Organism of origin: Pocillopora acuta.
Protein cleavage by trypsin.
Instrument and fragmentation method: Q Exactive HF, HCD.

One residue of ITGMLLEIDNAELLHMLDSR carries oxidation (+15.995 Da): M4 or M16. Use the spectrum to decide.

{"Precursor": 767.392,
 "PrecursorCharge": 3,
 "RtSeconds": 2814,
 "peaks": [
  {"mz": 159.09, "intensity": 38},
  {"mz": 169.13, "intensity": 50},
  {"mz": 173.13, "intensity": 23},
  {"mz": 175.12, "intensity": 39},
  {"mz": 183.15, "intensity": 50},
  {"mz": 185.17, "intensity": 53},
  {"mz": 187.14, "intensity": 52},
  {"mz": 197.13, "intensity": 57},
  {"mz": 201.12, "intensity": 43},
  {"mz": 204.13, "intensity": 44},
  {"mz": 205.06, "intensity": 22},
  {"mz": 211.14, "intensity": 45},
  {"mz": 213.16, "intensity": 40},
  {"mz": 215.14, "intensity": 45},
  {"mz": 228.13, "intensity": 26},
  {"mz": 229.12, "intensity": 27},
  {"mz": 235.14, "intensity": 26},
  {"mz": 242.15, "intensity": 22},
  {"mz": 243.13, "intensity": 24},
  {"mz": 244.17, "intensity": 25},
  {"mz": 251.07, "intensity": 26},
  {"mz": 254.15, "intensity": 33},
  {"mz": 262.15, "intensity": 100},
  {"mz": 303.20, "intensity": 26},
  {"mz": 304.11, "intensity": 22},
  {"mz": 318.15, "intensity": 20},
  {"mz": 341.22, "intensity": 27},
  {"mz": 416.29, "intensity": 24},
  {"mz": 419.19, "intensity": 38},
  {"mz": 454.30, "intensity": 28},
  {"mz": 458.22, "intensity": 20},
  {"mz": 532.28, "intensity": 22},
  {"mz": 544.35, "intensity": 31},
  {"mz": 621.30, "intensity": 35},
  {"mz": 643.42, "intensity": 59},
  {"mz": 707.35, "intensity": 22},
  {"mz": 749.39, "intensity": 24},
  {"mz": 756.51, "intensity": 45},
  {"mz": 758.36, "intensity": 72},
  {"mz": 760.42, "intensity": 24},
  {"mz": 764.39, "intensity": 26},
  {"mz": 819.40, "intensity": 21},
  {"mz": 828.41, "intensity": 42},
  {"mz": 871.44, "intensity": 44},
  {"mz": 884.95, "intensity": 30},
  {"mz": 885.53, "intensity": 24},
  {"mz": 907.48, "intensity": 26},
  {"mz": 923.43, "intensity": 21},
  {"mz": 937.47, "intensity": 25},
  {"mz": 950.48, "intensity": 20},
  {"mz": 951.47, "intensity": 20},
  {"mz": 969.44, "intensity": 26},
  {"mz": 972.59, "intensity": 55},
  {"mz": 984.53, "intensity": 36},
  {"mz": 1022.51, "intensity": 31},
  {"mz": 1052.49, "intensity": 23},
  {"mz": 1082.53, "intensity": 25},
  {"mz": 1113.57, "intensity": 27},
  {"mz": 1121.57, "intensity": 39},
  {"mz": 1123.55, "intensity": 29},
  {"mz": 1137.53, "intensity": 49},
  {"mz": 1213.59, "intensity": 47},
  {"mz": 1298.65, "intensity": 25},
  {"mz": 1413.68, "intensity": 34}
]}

M4 bears the modification, and the peptide is ITGM(+15.99)LLEIDNAELLHMLDSR. The site that agrees with y6 at 758.36, y14(2+) at 828.41 and y7 at 871.44 is M4 and not M16.

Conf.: 0.99
Fragment annotation: 175.12 = y1; 187.14 = a2; 197.13 = b2-H2O; 215.14 = b2; 244.17 = a3; 254.15 = b3-H2O; 262.15 = y2; 318.15 = internal GM(+15.99)L; 419.19 = b4; 532.28 = b5; 621.30 = y5; 758.36 = y6; 819.40 = y14-H2O(2+); 828.41 = y14(2+); 871.44 = y7; 884.95 = y15(2+); 984.53 = y8; 1113.57 = y9; 1298.65 = y11; 1413.68 = y12